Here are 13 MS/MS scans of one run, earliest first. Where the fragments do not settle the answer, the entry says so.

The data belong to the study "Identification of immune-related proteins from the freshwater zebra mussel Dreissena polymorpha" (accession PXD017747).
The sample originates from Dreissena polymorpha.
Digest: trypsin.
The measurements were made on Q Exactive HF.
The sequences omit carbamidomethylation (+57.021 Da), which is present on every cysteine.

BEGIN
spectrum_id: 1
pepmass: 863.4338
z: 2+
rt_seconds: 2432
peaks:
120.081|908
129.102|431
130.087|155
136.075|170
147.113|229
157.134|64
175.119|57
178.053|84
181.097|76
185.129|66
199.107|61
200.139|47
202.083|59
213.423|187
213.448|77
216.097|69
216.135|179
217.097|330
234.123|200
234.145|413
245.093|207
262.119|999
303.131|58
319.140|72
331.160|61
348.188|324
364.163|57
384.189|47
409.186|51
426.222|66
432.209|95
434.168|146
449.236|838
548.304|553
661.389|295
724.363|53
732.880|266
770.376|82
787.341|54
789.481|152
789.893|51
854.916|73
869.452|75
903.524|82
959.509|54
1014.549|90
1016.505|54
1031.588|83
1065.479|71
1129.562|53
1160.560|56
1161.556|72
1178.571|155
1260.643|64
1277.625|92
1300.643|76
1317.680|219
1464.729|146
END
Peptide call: FNFGNDQNKIVTNSK (0.75)
Labelled peaks:
immonium F: 120.081
y(1)-H2O: 129.102
y(1)-NH3: 130.087
y(1): 147.113
int NS: 202.083
int TN: 216.097
y(2)-H2O: 216.135
a(2): 234.123
y(2): 234.145
b(2)-NH3: 245.093
b(2): 262.119
int TNS: 303.131
int NFG: 319.140
y(3)-NH3: 331.160
y(3): 348.188
b(3): 409.186
y(4)-NH3: 432.209
int FGND: 434.168
y(4): 449.236
y(5): 548.304
y(6): 661.389
y(13)-NH3++: 724.363
y(13)++: 732.880
y(7): 789.481
y(14)++: 789.893
p-NH3++: 854.916
y(8): 903.524
y(9)-NH3: 1014.549
y(9): 1031.588
b(9): 1065.479
b(10)-H2O: 1160.560
b(10)-H2O iso1: 1161.556
b(10): 1178.571
y(11): 1260.643
b(11): 1277.625
y(12)-NH3: 1300.643
y(12): 1317.680
y(13): 1464.729

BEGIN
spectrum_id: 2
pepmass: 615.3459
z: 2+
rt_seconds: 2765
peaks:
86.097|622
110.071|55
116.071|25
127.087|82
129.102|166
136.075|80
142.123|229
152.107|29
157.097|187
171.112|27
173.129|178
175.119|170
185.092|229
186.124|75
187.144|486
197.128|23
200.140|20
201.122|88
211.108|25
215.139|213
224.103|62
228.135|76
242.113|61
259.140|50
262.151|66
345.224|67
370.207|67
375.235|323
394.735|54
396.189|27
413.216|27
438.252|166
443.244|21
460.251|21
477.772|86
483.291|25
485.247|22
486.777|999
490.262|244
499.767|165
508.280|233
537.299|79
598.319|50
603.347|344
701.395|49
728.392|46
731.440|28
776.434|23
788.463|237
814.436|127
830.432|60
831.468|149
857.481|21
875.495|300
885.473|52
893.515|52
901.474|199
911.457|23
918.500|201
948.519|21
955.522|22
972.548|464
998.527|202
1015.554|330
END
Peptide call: no peptide assigned

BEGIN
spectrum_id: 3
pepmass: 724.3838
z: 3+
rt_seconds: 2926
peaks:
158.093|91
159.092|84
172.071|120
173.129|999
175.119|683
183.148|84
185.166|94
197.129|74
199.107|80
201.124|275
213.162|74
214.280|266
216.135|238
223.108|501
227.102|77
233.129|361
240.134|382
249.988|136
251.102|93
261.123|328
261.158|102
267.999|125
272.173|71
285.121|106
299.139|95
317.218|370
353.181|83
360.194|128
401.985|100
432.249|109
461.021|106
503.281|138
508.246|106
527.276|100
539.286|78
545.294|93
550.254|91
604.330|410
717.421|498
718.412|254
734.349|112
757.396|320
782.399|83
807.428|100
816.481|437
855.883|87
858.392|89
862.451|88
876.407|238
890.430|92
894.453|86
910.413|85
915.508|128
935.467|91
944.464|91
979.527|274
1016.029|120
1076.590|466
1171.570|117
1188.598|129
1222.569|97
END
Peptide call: SLSKEYEKEPYVLTADGIK selected as M+1 (0.99)
PTMs: none
Bond coverage: 9 of 18
Protein's organism: Dreissena polymorpha
Labelled peaks:
a(2): 173.129
b(2): 201.124
y(3): 317.218
int PYV: 360.194
y(4): 432.249
y(5): 503.281
b(5)-H2O: 527.276
b(5): 545.294
int KEYE: 550.254
y(6): 604.330
y(7): 717.421
y(8): 816.481
y(10): 1076.590
y(11)-NH3: 1188.598

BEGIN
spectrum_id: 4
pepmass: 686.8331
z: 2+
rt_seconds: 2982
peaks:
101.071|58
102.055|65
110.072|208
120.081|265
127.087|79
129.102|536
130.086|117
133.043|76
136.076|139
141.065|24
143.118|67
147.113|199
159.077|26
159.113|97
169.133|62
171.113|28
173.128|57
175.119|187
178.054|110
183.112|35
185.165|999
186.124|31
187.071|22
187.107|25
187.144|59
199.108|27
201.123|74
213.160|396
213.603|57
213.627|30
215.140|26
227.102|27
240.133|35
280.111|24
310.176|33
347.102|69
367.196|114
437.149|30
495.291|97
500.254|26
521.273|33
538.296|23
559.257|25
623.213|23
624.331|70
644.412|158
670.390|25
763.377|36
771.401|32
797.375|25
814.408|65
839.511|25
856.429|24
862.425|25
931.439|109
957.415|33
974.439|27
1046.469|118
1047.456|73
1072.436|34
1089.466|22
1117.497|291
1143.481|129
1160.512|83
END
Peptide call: LVADCFEK(carb)GYK (0.80)
Labelled peaks:
immonium E: 102.055
immonium F: 120.081
y(1)-H2O: 129.102
y(1)-NH3: 130.086
immonium C(cam): 133.043
immonium Y: 136.076
int VA-CO: 143.118
y(1): 147.113
int AD-CO: 159.077
int VA: 171.113
a(2): 185.165
int AD: 187.071
b(2): 213.160
y(2): 310.176
int ADC: 347.102
y(3): 367.196
int CFE: 437.149
y(4)-NH3: 521.273
y(4): 538.296
b(5): 559.257
y(6)-NH3: 797.375
y(6): 814.408
y(7)-NH3: 957.415
y(7): 974.439
b(9)-NH3: 1046.469
y(8)-NH3: 1072.436
y(8): 1089.466
y(9)-NH3: 1143.481
y(9): 1160.512

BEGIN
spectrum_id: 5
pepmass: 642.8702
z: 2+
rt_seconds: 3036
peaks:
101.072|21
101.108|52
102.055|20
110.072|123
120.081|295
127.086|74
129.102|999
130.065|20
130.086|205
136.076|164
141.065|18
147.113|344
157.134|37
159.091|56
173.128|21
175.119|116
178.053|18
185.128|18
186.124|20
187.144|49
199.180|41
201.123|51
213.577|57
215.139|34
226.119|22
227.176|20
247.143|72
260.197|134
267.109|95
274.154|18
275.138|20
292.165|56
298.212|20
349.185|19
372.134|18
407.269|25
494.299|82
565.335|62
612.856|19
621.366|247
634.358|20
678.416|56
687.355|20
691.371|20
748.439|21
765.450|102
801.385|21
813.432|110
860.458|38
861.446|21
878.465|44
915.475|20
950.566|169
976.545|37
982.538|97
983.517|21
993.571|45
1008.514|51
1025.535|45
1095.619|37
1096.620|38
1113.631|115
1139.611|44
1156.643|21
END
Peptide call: KYGK(carb)SLASFIK (0.90)
PTMs: carbamylation on K4
Bond coverage: 10 of 10
Protein's organism: Dreissena polymorpha
Labelled peaks:
a(1): 101.108
immonium F: 120.081
y(1)-H2O: 129.102
y(1)-NH3: 130.086
immonium Y: 136.076
y(1): 147.113
int LA-CO: 157.134
int SL-CO: 173.128
int LA: 185.128
int SL: 201.123
y(2): 260.197
b(2)-H2O: 274.154
b(2)-NH3: 275.138
b(2): 292.165
b(3): 349.185
y(3): 407.269
y(4): 494.299
y(5): 565.335
p-NH3++: 634.358
y(6): 678.416
y(7)-NH3: 748.439
y(7): 765.450
b(8)-H2O: 860.458
b(8)-NH3: 861.446
b(8): 878.465
y(9)-NH3: 976.545
y(9): 993.571
b(9)-NH3: 1008.514
b(9): 1025.535
y(10)-NH3: 1139.611
y(10): 1156.643

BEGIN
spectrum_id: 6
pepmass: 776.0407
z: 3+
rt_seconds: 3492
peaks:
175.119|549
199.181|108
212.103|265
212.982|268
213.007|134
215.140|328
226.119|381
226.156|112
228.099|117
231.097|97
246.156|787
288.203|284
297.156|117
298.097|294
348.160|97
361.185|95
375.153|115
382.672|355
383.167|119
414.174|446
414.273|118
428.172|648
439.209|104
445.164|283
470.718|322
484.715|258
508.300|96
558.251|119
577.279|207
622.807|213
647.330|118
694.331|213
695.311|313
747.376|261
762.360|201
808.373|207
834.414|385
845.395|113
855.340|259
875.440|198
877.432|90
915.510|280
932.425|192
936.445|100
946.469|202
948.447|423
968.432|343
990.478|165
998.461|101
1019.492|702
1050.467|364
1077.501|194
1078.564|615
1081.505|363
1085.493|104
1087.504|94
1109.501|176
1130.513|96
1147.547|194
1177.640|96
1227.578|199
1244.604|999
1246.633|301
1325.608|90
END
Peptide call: CHFIHCLLPQANSGLCELR selected as M+1 (0.99)
PTMs: only the fixed ones
Bond coverage: 15 of 18
Protein's organism: Dreissena polymorpha
Labelled peaks:
y(1): 175.119
int PQ: 226.119
y(2): 288.203
int PQA: 297.156
b(2): 298.097
b(5)++: 348.160
b(6)++: 428.172
b(3): 445.164
b(7)++: 484.715
b(4): 558.251
y(4): 577.279
y(11)++: 622.807
b(5): 695.311
y(6): 747.376
y(7): 834.414
b(6): 855.340
y(15)-H2O++: 875.440
y(8): 948.447
b(7): 968.432
y(9): 1019.492
b(8): 1081.505
y(10)-NH3: 1130.513
y(10): 1147.547
y(11)-NH3: 1227.578
y(11): 1244.604

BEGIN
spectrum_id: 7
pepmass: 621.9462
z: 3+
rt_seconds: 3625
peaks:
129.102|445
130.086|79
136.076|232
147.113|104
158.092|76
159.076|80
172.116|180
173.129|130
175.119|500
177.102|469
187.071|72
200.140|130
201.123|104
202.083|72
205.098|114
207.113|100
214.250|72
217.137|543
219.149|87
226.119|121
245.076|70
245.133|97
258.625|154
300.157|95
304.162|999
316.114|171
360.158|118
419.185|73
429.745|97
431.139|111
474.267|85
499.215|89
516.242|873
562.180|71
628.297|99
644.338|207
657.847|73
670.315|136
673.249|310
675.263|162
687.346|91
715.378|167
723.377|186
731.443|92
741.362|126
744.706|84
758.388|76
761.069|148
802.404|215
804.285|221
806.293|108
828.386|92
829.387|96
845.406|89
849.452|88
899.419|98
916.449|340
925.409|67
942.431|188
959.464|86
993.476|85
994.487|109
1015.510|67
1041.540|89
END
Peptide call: MLDAEDMVNSAK(carb)PDER (0.70)
Labelled peaks:
y(1)-NH3: 158.092
int SA: 159.076
y(1): 175.119
int DA: 187.071
int NS: 202.083
a(2): 217.137
int ED: 245.076
b(2): 245.133
y(4)++: 258.625
int LDA: 300.157
y(2): 304.162
int DAE: 316.114
b(3): 360.158
y(3): 419.185
int DAED: 431.139
y(4)-NH3: 499.215
y(4): 516.242
y(5)-NH3: 670.315
b(6): 675.263
y(5): 687.346
y(6)-NH3: 741.362
y(6): 758.388
b(7): 806.293
y(7)-NH3: 828.386
y(7)-NH3 iso1: 829.387
y(7): 845.406
y(8)-NH3: 942.431
y(8): 959.464

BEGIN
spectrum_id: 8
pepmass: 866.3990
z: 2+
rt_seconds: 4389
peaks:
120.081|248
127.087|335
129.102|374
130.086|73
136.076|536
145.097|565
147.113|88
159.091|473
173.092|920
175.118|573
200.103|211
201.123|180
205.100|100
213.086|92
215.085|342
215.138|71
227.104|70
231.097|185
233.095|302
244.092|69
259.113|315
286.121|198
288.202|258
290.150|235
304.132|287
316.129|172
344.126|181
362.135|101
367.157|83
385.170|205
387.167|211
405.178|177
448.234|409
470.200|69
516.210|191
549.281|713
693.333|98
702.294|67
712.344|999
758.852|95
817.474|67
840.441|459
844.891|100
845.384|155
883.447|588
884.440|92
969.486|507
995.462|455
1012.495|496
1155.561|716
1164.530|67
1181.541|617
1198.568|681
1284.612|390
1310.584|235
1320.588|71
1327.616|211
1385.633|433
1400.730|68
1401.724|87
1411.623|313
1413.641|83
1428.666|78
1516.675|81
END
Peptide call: TAMTEWEK(carb)YTCLR (0.90)
PTMs: carbamylation on K8
Bond coverage: 11 of 12
Protein's organism: Dreissena polymorpha
Labelled peaks:
immonium Y: 136.076
a(2): 145.097
immonium W: 159.091
b(2): 173.092
y(1): 175.118
int MT-CO: 205.100
int TE-H2O: 213.086
int MT-H2O: 215.085
int TE: 231.097
int MT: 233.095
b(3)-H2O: 286.121
y(2): 288.202
b(3): 304.132
int EW: 316.129
int MTE-H2O: 344.126
int MTE: 362.135
b(4)-H2O: 387.167
b(4): 405.178
y(3): 448.234
b(5)-H2O: 516.210
y(4): 549.281
b(6)-H2O: 702.294
y(5): 712.344
y(6): 883.447
y(7)-NH3: 995.462
y(7): 1012.495
y(8)-NH3: 1181.541
y(8): 1198.568
y(9)-NH3: 1310.584
y(9): 1327.616
y(10)-NH3: 1411.623
y(10): 1428.666

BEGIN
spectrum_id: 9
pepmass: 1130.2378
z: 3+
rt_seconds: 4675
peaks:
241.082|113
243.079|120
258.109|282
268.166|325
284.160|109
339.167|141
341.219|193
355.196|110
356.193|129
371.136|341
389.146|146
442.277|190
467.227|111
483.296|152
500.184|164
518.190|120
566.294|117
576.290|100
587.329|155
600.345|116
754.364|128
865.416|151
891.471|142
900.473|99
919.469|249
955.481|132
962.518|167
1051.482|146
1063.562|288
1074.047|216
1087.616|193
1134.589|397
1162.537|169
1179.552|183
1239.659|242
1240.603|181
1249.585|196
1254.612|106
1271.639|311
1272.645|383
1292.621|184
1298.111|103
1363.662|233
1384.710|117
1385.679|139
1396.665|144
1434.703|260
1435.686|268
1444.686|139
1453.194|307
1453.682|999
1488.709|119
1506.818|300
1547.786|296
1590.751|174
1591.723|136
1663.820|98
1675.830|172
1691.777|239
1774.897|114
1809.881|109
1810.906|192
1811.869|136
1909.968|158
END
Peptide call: QLDDESRQRQNLQVQLAALQADYDNLNAR selected as M+3 (0.85)
PTMs: none
Bond coverage: 11 of 28
Protein's organism: Dreissena polymorpha
Labelled peaks:
b(3)-H2O: 339.167
y(5): 587.329
y(7): 865.416
y(9): 1051.482
y(10): 1179.552
y(22)++: 1271.639
y(11): 1292.621
y(12): 1363.662
y(24)-NH3++: 1384.710
y(13): 1434.703
y(14): 1547.786
y(15): 1675.830
y(16): 1774.897

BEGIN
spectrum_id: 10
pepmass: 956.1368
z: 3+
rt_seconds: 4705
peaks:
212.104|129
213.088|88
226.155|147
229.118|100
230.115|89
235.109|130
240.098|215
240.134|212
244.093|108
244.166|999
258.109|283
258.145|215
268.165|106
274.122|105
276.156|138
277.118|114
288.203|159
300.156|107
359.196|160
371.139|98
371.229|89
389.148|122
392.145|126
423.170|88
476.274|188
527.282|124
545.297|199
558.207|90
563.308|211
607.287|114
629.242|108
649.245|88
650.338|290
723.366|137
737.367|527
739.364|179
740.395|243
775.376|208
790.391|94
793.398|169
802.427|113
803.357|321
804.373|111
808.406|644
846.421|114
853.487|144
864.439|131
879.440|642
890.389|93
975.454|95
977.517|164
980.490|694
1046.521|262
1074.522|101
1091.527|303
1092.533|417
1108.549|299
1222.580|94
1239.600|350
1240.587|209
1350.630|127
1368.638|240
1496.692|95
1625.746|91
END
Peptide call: AIENVNVIIATYEGEDSPM(ox)GSISVDPK selected as M+2 (0.90)
PTMs: oxidation on M19
Bond coverage: 8 of 26
Protein's organism: Dreissena polymorpha
Labelled peaks:
y(2)-H2O: 226.155
y(2): 244.166
y(3): 359.196
b(5): 527.282
y(5): 545.297
b(7)-NH3: 723.366
b(7): 740.395
y(8): 802.427
b(8): 853.487
y(10): 1046.521
Likely also present: EKLCYVALDFEQEMKTAASSSSLEK (3+), giving b(2) 258.145, y(2) 276.156, b(3) 371.229, y(4) 476.274, y(5) 563.308, y(6) 650.338, y(7) 737.367, b(6) 793.398, y(8) 808.406, y(9) 879.440, b(8) 977.517, y(10) 980.490, b(13) 1625.746

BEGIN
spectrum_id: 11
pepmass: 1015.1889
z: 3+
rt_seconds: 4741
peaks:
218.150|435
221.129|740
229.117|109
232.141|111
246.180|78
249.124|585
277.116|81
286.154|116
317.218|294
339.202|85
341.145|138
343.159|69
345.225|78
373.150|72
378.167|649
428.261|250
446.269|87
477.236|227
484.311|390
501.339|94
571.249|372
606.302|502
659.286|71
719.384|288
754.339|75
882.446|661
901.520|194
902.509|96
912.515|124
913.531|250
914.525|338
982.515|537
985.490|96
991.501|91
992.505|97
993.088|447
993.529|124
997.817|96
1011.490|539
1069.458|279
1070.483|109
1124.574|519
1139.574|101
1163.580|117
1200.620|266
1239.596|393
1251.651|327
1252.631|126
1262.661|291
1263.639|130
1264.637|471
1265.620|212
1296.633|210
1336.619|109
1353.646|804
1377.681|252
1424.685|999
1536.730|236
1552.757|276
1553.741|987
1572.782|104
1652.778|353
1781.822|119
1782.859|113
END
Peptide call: KLEIPGADSAPTAWDIITM(ox)DGQSQALVAK selected as M+1 (0.90)
PTMs: oxidation on M19
Bond coverage: 12 of 28
Protein's organism: Dreissena polymorpha
Labelled peaks:
y(2): 218.150
y(3): 317.218
int IPGA: 339.202
int PGAD: 341.145
int AWD: 373.150
b(4): 484.311
y(5): 501.339
int PTAWD: 571.249
b(14)++: 719.384
y(9): 901.520
b(10): 982.515
y(11): 1163.580
y(12)-CH4SO: 1200.620
b(13): 1251.651
y(12): 1264.637
y(13): 1377.681
b(15): 1552.757

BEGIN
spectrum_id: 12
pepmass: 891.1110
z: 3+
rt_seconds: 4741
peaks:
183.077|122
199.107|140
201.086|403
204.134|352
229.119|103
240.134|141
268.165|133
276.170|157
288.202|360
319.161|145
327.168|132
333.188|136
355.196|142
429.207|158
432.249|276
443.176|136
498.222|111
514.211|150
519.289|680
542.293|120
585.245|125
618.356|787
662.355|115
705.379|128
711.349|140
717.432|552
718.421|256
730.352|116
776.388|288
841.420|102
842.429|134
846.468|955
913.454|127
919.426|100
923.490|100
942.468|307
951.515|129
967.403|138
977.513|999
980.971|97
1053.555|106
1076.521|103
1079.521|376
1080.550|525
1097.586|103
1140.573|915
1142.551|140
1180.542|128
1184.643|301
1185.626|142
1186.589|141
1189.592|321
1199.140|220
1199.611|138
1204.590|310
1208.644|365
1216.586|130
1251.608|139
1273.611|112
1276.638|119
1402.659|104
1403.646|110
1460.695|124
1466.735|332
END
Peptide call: EAIDSFIKANDPTQYMEVVSVASR selected as M+1 (0.99)
PTMs: none
Bond coverage: 11 of 23
Protein's organism: Dreissena polymorpha
Labelled peaks:
b(2)-H2O: 183.077
int PT: 199.107
b(2): 201.086
int ID: 229.119
int PTQ: 327.168
y(3): 333.188
int KAND: 429.207
y(4): 432.249
b(5)-H2O: 498.222
y(5): 519.289
y(6): 618.356
y(7): 717.432
b(7): 776.388
y(8): 846.468
y(9): 977.513
b(19)++: 1076.521
y(10): 1140.573
b(11)-H2O: 1186.589
b(11): 1204.590
y(11)-NH3: 1251.608
y(13): 1466.735

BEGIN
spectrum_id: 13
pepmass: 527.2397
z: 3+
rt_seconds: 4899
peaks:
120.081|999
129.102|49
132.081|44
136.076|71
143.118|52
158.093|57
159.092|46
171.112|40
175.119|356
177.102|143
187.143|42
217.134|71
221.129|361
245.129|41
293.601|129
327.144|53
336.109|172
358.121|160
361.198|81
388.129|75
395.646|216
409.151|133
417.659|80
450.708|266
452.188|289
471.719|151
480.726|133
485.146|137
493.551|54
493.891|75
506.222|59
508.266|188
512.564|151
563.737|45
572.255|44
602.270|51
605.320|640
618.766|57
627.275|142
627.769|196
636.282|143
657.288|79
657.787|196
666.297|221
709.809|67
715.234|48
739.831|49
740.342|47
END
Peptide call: TFQNEGFLPFWR plus a calcium ion in place of two protons (+37.947 Da), site not determined (0.90)
Protein's organism: Dreissena polymorpha
Labelled peaks:
immonium F: 120.081
y(1)-NH3: 158.093
immonium W: 159.092
y(1): 175.119
int PF-CO: 217.134
a(2): 221.129
int PF: 245.129
y(2): 361.198
y(3): 508.266
y(9)++: 602.270
y(4): 605.320
y(10)-H2O++: 657.288
y(10)-NH3++: 657.787
y(10)++: 666.297
b(6): 715.234
y(11)++: 739.831